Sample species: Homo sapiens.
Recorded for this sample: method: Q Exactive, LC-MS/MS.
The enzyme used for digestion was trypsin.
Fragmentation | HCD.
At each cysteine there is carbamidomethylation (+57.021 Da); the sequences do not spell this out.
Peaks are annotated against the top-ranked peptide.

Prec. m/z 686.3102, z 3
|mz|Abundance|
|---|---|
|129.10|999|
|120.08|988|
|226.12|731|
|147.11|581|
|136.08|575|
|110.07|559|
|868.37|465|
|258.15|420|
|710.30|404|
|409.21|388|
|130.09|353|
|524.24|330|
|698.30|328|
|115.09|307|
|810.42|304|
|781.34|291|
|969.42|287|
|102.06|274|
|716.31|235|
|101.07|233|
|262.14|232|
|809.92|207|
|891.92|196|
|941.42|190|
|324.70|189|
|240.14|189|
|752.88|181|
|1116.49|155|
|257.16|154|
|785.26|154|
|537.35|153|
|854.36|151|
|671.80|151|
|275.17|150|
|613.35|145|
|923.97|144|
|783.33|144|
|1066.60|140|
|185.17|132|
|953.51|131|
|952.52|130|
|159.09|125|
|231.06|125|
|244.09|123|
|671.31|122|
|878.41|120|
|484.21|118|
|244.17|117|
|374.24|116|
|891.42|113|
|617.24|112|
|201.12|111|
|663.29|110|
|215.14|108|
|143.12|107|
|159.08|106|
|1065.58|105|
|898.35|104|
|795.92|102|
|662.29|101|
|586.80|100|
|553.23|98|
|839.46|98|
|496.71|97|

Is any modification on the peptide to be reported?
Yep: deamidation on N15.

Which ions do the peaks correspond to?
101.07: immonium Q | 102.06: a1 | 120.08: immonium F | 129.10: y1-H2O | 130.09: y1-NH3 | 147.11: y1 | 159.08: internal SA | 226.12: internal PQ | 231.06: internal DD | 240.14: b2-H2O | 258.15: b2 | 262.14: y2 | 409.21: y3 | 484.21: b4-H2O | 524.24: y4 | 617.24: b5 | 662.29: y12-H2O++ | 698.30: b6-H2O | 710.30: y6 | 716.31: b6 | 781.34: y7 | 868.37: y8 | 941.42: b8 | 969.42: y9 | 1116.49: y10

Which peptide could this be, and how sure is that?
EKEDDVPQFTSAGEN(deam)FDK
Estimated probability: 0.99